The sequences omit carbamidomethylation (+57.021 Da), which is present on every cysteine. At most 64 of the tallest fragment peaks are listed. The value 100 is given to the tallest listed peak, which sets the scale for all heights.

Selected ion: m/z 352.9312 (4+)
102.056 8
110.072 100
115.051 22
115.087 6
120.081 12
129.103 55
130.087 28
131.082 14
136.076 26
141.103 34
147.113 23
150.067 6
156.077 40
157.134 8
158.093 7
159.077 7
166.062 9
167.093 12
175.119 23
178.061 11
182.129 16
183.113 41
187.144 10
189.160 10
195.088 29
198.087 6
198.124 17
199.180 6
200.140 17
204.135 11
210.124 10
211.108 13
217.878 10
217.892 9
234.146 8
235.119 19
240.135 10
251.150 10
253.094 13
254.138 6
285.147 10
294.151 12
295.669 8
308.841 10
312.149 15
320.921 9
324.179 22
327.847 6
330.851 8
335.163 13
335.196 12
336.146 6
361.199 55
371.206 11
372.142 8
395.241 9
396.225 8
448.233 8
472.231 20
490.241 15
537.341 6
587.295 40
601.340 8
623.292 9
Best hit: TGHYTLIHDHSK
Est. probability: 0.90
Competing matches: none
Modified residues: none; Elemental formula: C62H93N19O19; Monoisotopic mass: 1407.6895 Da; Backbone bonds with an ion: 5 of 11; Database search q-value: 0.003
Annotated peaks: {"110.072": "imm. H", "129.103": "y1-H2O+", "130.087": "y1-NH3+", "131.082": "a2+", "136.076": "imm. Y", "147.113": "y1+", "159.077": "b2+", "234.146": "y2+", "312.149": "y5++", "371.206": "y3+", "623.292": "y5+"}

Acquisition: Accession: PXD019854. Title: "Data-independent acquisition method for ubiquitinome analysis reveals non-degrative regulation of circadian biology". organism=Homo sapiens. Conditions of this sample: strain: U2OS; material: cells; treatment: MG132 (proteasome inhibitor); dose: 10 µM; time: 4 h; medium: DMEM with 10% fetal bovine serum; extract: diGly (K-ε-GG) antibody enrichment; fraction: pool P1. The peptides come from proteins digested with trypsin. Acquisition details: instrument Q Exactive, fragmentation HCD.